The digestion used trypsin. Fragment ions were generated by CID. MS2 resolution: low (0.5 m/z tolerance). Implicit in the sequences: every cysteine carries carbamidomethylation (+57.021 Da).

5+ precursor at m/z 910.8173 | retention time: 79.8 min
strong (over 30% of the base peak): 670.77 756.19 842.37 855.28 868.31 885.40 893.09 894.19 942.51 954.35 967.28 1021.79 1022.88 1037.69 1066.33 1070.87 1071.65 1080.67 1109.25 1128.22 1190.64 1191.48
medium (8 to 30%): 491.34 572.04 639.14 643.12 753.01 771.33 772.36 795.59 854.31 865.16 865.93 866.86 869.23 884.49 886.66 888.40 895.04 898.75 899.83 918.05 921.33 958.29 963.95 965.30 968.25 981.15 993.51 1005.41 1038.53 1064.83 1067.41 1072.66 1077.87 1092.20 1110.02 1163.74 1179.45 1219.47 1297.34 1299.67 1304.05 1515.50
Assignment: DEGGRHEISPFDVDEICPISLHEMQAHIFHMENLSMDGR as its M+1 isotope (favoured)
Observed mass: 4549.050 Da (M+1 peak)
Fragment ions:
| m/z | ion |
|---|---|
| 491.34 | b9²⁺ |
| 670.77 | b12²⁺ |
| 842.37 | b15²⁺ |
| 921.33 | y8 |
| 1037.69 | y26³⁺ |
| 1070.87 | y27³⁺ |
| 1092.20 | y18²⁺ |
| 1109.25 | y28³⁺ |
| 1190.64 | y30³⁺ |
| 1219.47 | y31³⁺ |
| 1297.34 | y22²⁺ |